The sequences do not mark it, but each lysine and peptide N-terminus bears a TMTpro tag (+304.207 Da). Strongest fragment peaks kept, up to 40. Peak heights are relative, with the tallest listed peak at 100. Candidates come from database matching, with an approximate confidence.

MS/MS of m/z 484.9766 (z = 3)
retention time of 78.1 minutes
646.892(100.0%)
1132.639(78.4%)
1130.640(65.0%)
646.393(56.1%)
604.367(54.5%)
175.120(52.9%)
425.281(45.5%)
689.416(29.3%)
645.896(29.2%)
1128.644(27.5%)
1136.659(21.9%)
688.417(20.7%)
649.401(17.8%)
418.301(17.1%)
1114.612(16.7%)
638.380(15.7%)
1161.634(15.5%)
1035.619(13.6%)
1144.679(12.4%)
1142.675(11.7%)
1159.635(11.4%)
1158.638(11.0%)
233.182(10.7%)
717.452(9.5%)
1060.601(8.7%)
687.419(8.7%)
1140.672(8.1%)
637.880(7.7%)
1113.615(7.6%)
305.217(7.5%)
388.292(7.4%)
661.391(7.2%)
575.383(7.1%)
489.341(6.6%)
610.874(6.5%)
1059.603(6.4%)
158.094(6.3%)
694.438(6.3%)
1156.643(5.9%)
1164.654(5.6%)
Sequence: IADLKER (prob. 0.99)
Mods: only the fixed ones | Calculated mass: 1451.8957 Da | From protein: Spectrin beta chain (Sptbn2, Q68FG2) | Organism: Mus musculus
What each peak is:
604.367  b3+
175.120  y1+
425.281  y4++
418.301  b1+
1035.619  y6+
717.452  b4+
305.217  whole tag
575.383  b5++
489.341  b2+
158.094  y1-NH3+

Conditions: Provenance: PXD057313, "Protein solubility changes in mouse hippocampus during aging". Source species: Mus musculus. Sample details: run type: fraction series; material: hippocampus; fraction: 6. Digestion protease: trypsin. MS2 spectra: HCD, acquired on Orbitrap Exploris 480.